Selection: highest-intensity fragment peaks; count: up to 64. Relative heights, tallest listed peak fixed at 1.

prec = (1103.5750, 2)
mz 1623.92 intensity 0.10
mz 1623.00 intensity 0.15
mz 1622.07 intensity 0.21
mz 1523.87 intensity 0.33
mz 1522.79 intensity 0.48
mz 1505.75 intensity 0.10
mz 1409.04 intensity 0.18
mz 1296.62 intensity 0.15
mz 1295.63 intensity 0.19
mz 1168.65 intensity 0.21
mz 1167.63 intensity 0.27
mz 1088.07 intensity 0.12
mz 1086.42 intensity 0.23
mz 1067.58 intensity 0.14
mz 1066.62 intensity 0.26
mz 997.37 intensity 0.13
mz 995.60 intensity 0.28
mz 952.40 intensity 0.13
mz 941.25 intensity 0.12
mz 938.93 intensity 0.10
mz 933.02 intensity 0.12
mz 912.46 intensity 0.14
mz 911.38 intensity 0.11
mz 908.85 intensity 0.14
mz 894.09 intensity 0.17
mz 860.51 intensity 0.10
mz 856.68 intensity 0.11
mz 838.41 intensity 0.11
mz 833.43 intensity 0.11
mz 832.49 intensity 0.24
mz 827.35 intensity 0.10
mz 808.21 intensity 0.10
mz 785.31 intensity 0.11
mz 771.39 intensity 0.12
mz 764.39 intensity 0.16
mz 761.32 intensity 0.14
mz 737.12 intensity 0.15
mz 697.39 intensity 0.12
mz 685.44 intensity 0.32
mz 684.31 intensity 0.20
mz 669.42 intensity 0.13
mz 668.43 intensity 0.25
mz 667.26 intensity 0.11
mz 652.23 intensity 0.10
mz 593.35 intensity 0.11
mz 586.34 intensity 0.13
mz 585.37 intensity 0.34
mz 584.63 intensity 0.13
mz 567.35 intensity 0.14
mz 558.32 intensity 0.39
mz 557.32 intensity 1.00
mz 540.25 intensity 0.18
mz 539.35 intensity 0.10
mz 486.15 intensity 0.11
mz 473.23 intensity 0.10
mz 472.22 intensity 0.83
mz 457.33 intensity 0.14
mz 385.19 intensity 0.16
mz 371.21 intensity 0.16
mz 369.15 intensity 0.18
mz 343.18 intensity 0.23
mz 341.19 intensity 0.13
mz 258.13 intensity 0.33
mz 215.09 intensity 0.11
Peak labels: 557.32 = y5; 685.44 = y6 +Q; 832.49 = y7 +F; 995.60 = y8 +Y; 1066.62 = y9 +A; 1167.63 = y10 +T; 584.63 = y10 2+; 1295.63 = y11 +Q; 1522.79 = y13 +NL; 215.09 = b2 +DV; 343.18 = b3 +Q; 472.22 = b4 +E; 585.37 = b5 +L; 684.31 = b6 +V; 911.38 = b8 +NL; 258.13 = y2-H2O; 539.35 = y5-H2O; 540.25 = y5-NH3; 668.43 = y6-NH3; 1505.75 = y13-NH3; 567.35 = b5-H2O; 667.26 = b6-NH3; 473.23 = b4 13C; 558.32 = y5 13C; 586.34 = b5 13C; 669.42 = y6-NH3 13C; 833.43 = y7 13C; 1067.58 = y9 13C; 1168.65 = y10 13C; 1296.62 = y11 13C; 1523.87 = y13 13C
Sequence: DVQELVNLQTAYFQPLAEK, 99%
Modifications: none; Formula: C100H156N24O32; Theoretical neutral mass: 2205.1317 Da; Precursor mass error: +1.7 ppm; Matched intensity: 64%; Cleavages seen: 12 of 18

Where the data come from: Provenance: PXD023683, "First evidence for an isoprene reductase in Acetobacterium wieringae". Recorded for this sample: organism: enrichment culture (Acetobacterium wieringae and Comamonas sp.); material: cells; medium: H2/bicarbonate minimal medium; treatment: no isoprene; time: 10 days. The digest was prepared with trypsin. Mass spectrometer Orbitrap Fusion Lumos, fragmentation HCD. Low-resolution MS/MS; allow 0.5 m/z on fragment masses.